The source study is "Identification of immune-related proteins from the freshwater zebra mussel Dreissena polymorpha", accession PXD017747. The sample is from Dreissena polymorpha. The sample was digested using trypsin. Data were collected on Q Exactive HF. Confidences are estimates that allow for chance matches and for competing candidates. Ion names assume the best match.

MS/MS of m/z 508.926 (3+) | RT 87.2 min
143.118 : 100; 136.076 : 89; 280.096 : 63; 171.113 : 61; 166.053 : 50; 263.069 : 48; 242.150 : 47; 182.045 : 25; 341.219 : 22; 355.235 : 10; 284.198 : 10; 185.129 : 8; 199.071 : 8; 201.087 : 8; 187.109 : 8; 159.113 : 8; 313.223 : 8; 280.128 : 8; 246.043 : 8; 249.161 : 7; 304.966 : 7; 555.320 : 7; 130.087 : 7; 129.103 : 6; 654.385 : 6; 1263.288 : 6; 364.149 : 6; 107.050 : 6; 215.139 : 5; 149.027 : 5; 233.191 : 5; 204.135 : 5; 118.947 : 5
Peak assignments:
* 143.118 = a2
* 136.076 = imm Y
* 280.096 = y2
* 171.113 = b2
* 166.053 = y1
* 263.069 = y2-NH3
* 242.150 = b3
* 341.219 = b4
* 355.235 = internal-AVIA
* 284.198 = internal-AVI
* 185.129 = internal-IA
* 201.087 = internal-AE
* 187.109 = internal-SV
* 159.113 = internal-SV-CO
* 313.223 = a4
* 654.385 = b7
* 364.149 = internal-AEY
Putative IDs:
1. AVAVIAEYLESVNM(+15.99) - high
Modifications: oxidation on M14
Monoisotopic mass: 1523.7541 Da
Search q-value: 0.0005
Source protein: Profilin (DPMN_048050, A0A9D4I3M4)
Location: 122-135
Observed mass: 1523.756 Da
Order not fixed by the main ion series: A1-V2, I5-E7, Y8-V12